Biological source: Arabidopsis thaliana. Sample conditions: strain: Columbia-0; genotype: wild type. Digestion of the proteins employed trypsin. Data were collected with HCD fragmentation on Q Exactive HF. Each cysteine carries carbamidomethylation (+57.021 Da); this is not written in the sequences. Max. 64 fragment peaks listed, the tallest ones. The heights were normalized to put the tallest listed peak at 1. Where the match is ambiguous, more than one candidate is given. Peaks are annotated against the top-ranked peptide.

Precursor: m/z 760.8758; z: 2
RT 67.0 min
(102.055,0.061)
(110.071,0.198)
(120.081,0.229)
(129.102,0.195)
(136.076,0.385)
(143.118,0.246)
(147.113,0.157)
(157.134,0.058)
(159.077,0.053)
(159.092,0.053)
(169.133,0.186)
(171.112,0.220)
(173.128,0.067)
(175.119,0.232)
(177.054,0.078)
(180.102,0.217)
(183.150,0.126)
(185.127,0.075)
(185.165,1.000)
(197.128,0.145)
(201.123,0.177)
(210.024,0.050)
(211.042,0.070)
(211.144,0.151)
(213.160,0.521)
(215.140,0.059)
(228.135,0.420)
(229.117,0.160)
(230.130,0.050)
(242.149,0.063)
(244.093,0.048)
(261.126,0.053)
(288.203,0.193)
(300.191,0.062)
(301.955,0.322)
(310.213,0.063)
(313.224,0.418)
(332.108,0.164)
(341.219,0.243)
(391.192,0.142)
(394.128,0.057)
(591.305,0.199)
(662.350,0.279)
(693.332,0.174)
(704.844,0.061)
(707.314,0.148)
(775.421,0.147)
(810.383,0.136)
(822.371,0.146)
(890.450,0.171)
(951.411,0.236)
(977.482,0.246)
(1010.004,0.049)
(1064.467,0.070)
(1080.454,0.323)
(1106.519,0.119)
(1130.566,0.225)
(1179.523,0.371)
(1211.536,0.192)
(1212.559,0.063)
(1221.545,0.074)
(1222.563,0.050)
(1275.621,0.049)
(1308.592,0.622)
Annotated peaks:
- a2, 185.17
- y12, 1308.59
- b2, 213.16
- y6, 662.35
- y9, 977.48
- y1, 175.12
- b11, 1130.57
- y5, 591.31
- y8, 890.45
- int. SDE, 332.11
- y7, 775.42
- y3, 391.19
- y10, 1106.52
- y11, 1221.55
- b3, 300.19
- immonium E, 102.06
Best match: LVSDESDLASLSER [very strong]
Chemical formula: C62H105N17O27; Monoisotopic mass: 1519.7366 Da
Likely also present: VAGIVEEEGNEFAR (2+), giving b2 171.11, b3 228.14, b4 341.22, y6 693.33, y7 822.37, y8 951.41, y9 1080.45, y10 1179.52